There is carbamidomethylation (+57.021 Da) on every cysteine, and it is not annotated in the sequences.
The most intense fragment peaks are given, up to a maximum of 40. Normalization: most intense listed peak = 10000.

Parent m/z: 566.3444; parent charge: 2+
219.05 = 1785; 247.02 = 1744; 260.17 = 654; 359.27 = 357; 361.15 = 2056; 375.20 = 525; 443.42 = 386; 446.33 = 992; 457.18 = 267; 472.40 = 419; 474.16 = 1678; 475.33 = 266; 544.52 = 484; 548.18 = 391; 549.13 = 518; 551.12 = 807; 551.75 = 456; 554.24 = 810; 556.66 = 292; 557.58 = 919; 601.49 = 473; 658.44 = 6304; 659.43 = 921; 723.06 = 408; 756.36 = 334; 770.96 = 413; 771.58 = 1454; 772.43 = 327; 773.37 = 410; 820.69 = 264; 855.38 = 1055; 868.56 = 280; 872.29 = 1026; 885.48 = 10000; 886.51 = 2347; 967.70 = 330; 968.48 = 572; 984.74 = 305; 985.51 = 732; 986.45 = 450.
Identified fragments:
* 260.17 = y2 +LK
* 359.27 = y3 +V
* 472.40 = y4 +L
* 601.49 = y5 +E
* 658.44 = y6 +G
* 771.58 = y7 +L
* 885.48 = y8 +N
* 443.42 = y8^2
* 984.74 = y9 +V
* 247.02 = b2 +FV
* 361.15 = b3 +N
* 474.16 = b4 +L
* 773.37 = b7 +GEL
* 872.29 = b8 +V
* 985.51 = b9 +L
* 868.56 = y8-17
* 457.18 = b4-17
* 756.36 = b7-17
* 855.38 = b8-17
* 968.48 = b9-17
* 219.05 = a2
* 446.33 = a4
* 557.58 = precursor-18^2
* 475.33 = b4+i
* 659.43 = y6+i
* 772.43 = y7+i
* 886.51 = y8+i
* 986.45 = b9+i
First choice: FVNLGELVLK (near certain)
Elemental formula: C54H90N12O14
Theoretical neutral mass: 1130.6699 Da
Matched intensity: 87%
Bonds covered: 9 of 9
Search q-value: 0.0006
Protein match: MEX67-like NTF2-like domain-containing protein (Tb11.22.0007, Q386S5)
Observed mass: 1130.674 Da
Order taken from the database: none

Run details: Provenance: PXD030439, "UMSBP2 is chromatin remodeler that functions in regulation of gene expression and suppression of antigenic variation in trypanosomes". The sample is from Trypanosoma brucei. For digestion, trypsin was used. Fragmentation by CID; spectra measured on LTQ Orbitrap. MS2 resolution: low (0.5 m/z tolerance).